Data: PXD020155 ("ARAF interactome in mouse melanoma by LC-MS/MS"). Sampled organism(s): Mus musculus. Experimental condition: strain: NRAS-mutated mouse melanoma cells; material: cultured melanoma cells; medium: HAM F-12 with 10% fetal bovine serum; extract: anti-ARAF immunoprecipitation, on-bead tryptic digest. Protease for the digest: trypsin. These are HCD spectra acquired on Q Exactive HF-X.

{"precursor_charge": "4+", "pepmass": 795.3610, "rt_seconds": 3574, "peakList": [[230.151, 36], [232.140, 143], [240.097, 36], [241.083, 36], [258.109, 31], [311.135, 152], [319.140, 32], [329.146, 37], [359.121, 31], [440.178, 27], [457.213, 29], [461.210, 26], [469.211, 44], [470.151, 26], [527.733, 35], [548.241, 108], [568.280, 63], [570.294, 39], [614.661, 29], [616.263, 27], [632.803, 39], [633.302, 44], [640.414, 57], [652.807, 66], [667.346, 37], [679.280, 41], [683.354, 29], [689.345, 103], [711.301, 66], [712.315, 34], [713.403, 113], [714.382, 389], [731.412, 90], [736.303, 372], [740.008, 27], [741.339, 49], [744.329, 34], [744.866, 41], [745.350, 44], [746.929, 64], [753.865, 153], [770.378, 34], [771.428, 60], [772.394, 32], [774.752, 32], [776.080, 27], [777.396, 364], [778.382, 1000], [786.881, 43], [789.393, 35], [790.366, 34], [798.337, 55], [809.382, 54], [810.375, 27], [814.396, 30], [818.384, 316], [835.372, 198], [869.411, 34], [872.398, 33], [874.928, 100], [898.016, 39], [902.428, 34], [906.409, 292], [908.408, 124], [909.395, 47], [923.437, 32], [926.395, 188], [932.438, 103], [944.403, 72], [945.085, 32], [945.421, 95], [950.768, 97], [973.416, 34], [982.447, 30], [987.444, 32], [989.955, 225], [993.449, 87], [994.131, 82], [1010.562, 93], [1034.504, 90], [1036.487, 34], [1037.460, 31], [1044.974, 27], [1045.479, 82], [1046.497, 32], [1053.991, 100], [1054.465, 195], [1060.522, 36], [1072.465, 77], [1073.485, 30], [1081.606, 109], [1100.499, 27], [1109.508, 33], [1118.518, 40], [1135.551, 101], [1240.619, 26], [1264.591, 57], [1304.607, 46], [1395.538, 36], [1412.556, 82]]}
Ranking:
1) EAQEDRSQQQDDIEELETKAVGMSNDGR, almost certain, 99%
Formula: C125H204N40O55S | Calculated monoisotopic mass: 3177.4116 Da | Share of listed intensity explained: 50% | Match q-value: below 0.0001 | Neutral mass: 3177.415 Da | Stretches of unproven order: E1-A2, E4-D5, R6-Q8, N25-D26, G27-R28
Identified fragments:
- 736.303: y7
- 818.384: y15++
- 906.409: y9
- 989.955: y18++
- 835.372: y8
- 926.395: b8-H2O
- 753.865: y14++
- 311.135: b3-H2O
- 232.140: y2
- 548.241: y5
- 689.345: y13++
- 932.438: y17++
- 1135.551: y11
- 1053.991: y19++
- 874.928: y16++
- 950.768: y25+++
- 1034.504: y10
- 993.449: y26+++
- 1045.479: y19-NH3++
- 1412.556: b12-H2O
- 1072.465: b9
- 944.403: b8
- 711.301: b6-H2O
- 568.280: y11++
- 1264.591: y12
- 798.337: b7-H2O
- 809.382: y15-H2O++
- 633.302: y12++ isotope
- 745.350: y14-NH3++
- 744.866: y14-H2O++
- 679.280: y6
- 1118.518: y11-NH3
- 632.803: y12++
- 329.146: b3
- 230.151: TK internal
- 240.097: QE-H2O internal
- 527.733: b9-H2O++
- 869.411: y23+++
- 1109.508: y20-NH3++
- 923.437: y17-H2O++
- 359.121: QDD internal
- 258.109: QE internal
- 1044.974: y19-H2O++
- 440.178: b4-H2O
- 461.210: y4